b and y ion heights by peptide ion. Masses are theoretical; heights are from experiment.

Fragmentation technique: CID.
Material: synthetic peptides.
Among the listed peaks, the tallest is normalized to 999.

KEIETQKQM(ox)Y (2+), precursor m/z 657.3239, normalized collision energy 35
258.145:185 [b2]
329.117:400 [y2]
357.168:5 [y5 2+]
365.193:5 [b6 2+]
371.229:240 [b3]
407.692:10 [y6 2+]
457.175:207 [y3]
472.213:28 [y7 2+]
493.269:118 [b8 2+]
500.271:390 [b4]
528.755:4 [y8 2+]
566.787:706 [b9 2+]
585.270:641 [y4]
593.276:8 [y9 2+]
601.319:208 [b5]
713.329:269 [y5]
729.378:450 [b6]
814.376:879 [y6]
857.473:999 [b7]
943.419:467 [y7]
985.531:473 [b8]
1056.503:880 [y8]
1185.546:586 [y9]

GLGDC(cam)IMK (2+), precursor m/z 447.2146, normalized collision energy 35
147.113:31 [y1]
171.113:163 [b2]
228.134:33 [b3]
276.138:7 [y4 2+]
278.153:42 [y2]
333.651:9 [y5 2+]
343.161:26 [b4]
362.162:68 [y6 2+]
391.237:13 [y3]
418.704:245 [y7 2+]
503.192:6 [b5]
551.268:80 [y4]
616.276:82 [b6]
666.295:67 [y5]
723.316:999 [y6]
747.316:106 [b7]
836.400:1 [y7]

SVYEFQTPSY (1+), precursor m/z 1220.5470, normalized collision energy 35
350.171:5 [b3]
366.166:27 [y3]
467.214:54 [y4]
479.214:35 [b4]
595.272:49 [y5]
626.282:72 [b5]
742.341:59 [y6]
754.341:94 [b6]
855.388:999 [b7]
871.383:35 [y7]
952.441:24 [b8]
1034.447:67 [y8]
1039.473:74 [b9]
1133.515:1 [y9]

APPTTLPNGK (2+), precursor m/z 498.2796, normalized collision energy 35
147.113:5 [y1]
169.097:135 [b2]
204.134:6 [y2]
266.150:16 [b3]
315.184:2 [y6 2+]
318.177:4 [y3]
367.198:29 [b4]
414.235:382 [y8 2+]
415.230:154 [y4]
462.761:445 [y9 2+]
468.245:45 [b5]
528.314:52 [y5]
581.329:105 [b6]
629.362:57 [y6]
678.382:9 [b7]
730.409:45 [y7]
792.425:5 [b8]
827.462:999 [y8]
849.446:13 [b9]
924.515:2 [y9]

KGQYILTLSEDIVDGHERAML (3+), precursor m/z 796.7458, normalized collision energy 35
239.126:2 [b4 2+]
263.142:18 [y2]
310.165:23 [y5 2+]
314.182:20 [b3]
334.180:8 [y3]
352.211:23 [b6 2+]
378.695:64 [y6 2+]
407.205:117 [y7 2+]
459.276:44 [b8 2+]
464.719:100 [y8 2+]
477.246:73 [b4]
490.281:109 [y4]
514.253:132 [y9 2+]
567.314:95 [b10 2+]
570.795:197 [y10 2+]
590.330:158 [b5]
619.323:175 [y5]
624.827:189 [b11 2+]
628.309:112 [y11 2+]
681.369:282 [b12 2+]
703.414:328 [b6]
730.903:999 [b13 2+]
736.346:174 [y13 2+]
756.382:169 [y6]
788.417:517 [b14 2+]
804.461:47 [b7]
813.404:282 [y7]
843.412:169 [y15 2+]
885.457:118 [b16 2+]
899.954:130 [y16 2+]
917.545:125 [b8]
928.431:408 [y8]
949.978:78 [b17 2+]
956.496:82 [y17 2+]
1004.578:111 [b9]
1027.499:339 [y9]
1038.027:123 [y18 2+]
1063.547:248 [b19 2+]
1129.068:353 [b20 2+]
1130.568:498 [y20 2+]
1133.620:71 [b10]
1140.583:116 [y10]
1248.647:257 [b11]
1255.610:38 [y11]
1361.731:91 [b12]
1384.653:13 [y12]
1460.800:53 [b13]
1471.685:47 [y13]
1575.826:42 [b14]
1584.769:14 [y14]
1632.848:15 [b15]
1685.816:6 [y15]
1798.900:5 [y16]
1911.984:5 [y17]

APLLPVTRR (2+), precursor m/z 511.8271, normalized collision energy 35
169.097:87 [b2]
175.119:227 [y1]
266.172:10 [y4 2+]
282.181:377 [b3]
314.698:291 [y5 2+]
331.220:39 [y2]
371.240:242 [y6 2+]
395.265:273 [b4]
424.771:32 [b8 2+]
427.782:195 [y7 2+]
432.268:55 [y3]
476.309:238 [y8 2+]
492.318:60 [b5]
531.336:56 [y4]
591.386:28 [b6]
628.389:999 [y5]
692.434:19 [b7]
741.473:174 [y6]
848.535:247 [b8]
854.557:67 [y7]
951.610:4 [y8]

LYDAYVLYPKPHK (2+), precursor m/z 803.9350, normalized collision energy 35
277.155:18 [b2]
284.172:20 [y2]
381.224:346 [y3]
385.221:20 [y6 2+]
392.182:168 [b3]
441.763:16 [y7 2+]
463.219:145 [b4]
491.298:49 [y8 2+]
509.319:84 [y4]
572.829:94 [y9 2+]
606.372:916 [y5]
608.348:143 [y10 2+]
626.282:252 [b5]
662.353:72 [b11 2+]
665.861:250 [y11 2+]
725.350:350 [b6]
730.882:106 [b12 2+]
747.393:38 [y12 2+]
769.436:999 [y6]
838.435:274 [b7]
882.520:850 [y7]
981.588:474 [y8]
1001.498:488 [b8]
1098.551:36 [b9]
1144.651:225 [y9]
1215.688:53 [y10]
1226.646:13 [b10]
1323.698:27 [b11]
1330.715:48 [y11]
1460.757:143 [b12]

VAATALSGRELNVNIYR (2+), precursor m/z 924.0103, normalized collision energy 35
338.182:46 [y2]
343.198:12 [b4]
414.235:25 [b5]
414.240:25 [b9 2+]
451.266:43 [y3]
527.319:22 [b6]
535.304:19 [b11 2+]
565.309:121 [y4]
588.828:33 [y9 2+]
592.325:49 [b12 2+]
614.351:20 [b7]
617.339:41 [y10 2+]
664.378:112 [y5]
671.372:24 [b8]
698.881:88 [b14 2+]
717.397:38 [y12 2+]
752.915:67 [y13 2+]
755.423:65 [b15 2+]
778.421:139 [y6]
803.439:99 [y14 2+]
827.473:132 [b9]
838.958:53 [y15 2+]
874.476:86 [y16 2+]
891.505:999 [y7]
956.516:166 [b10]
1020.547:175 [y8]
1069.600:108 [b11]
1176.648:26 [y9]
1183.643:146 [b12]
1233.670:22 [y10]
1282.711:176 [b13]
1320.702:30 [y11]
1396.754:121 [b14]
1433.786:7 [y12]
1504.823:2 [y13]
1509.838:100 [b15]
1605.871:8 [y14]
1672.902:255 [b16]
1747.945:3 [y16]

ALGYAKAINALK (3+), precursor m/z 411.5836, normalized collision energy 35
147.113:2 [y1]
185.128:144 [b2]
242.150:8 [b3]
260.197:1 [y2]
302.676:3 [b6 2+]
315.203:3 [y6 2+]
331.234:1 [y3]
338.195:1 [b7 2+]
379.250:4 [y7 2+]
394.737:5 [b8 2+]
445.277:9 [y4]
451.758:1 [b9 2+]
476.250:1 [b5]
487.277:3 [b10 2+]
496.300:35 [y9 2+]
524.811:999 [y10 2+]
543.819:1 [b11 2+]
558.361:1 [y5]
581.353:61 [y11 2+]
604.345:1 [b6]
629.398:8 [y6]
675.382:3 [b7]
757.493:1 [y7]
788.466:1 [b8]
828.530:1 [y8]
902.509:2 [b9]
973.547:1 [b10]